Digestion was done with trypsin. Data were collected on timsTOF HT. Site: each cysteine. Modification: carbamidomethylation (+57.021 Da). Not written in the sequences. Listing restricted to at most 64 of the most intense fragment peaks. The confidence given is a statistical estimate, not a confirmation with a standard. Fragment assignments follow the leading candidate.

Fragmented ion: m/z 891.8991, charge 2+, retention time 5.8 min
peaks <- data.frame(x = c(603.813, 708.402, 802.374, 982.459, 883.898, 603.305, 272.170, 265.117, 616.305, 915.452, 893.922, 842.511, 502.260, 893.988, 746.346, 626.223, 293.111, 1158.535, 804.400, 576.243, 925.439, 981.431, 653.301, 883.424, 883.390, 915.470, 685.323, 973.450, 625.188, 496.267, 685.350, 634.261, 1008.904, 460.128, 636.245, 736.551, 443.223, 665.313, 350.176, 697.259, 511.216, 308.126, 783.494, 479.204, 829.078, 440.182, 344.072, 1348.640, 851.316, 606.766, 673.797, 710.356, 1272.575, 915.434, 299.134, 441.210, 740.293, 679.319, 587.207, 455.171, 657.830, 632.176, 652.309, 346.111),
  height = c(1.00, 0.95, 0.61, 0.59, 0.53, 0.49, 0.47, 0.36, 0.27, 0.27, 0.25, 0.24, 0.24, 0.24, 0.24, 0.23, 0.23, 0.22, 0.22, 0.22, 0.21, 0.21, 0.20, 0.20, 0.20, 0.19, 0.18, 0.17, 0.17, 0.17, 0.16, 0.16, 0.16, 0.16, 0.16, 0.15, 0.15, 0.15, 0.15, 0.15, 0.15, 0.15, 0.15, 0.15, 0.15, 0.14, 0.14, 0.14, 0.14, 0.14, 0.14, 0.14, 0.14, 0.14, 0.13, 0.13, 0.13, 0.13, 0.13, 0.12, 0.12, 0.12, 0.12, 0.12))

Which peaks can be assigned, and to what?
y2 (272.170), y4 (502.260), y5 (616.305), y7 (802.374), y8 (915.452), y10 (1158.535), y11 (1272.575), b2 (293.111), b3 (440.182), b4 (511.216), b6 (740.293), b8 (981.431), b7-17 (851.316), a2 (265.117), prec-17^2 (883.390)

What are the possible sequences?
YEFANDQLGENTEPR
Estimated confidence: 99%

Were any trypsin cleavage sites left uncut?
Count: 0.

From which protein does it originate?
Uncharacterized protein (Cthe_3345, G2JC92), residues 16 to 30.

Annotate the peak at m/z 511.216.
The ion b4 gives the peak at m/z 511.216; it corresponds to the first 4 residues (YEFA), charge 1+.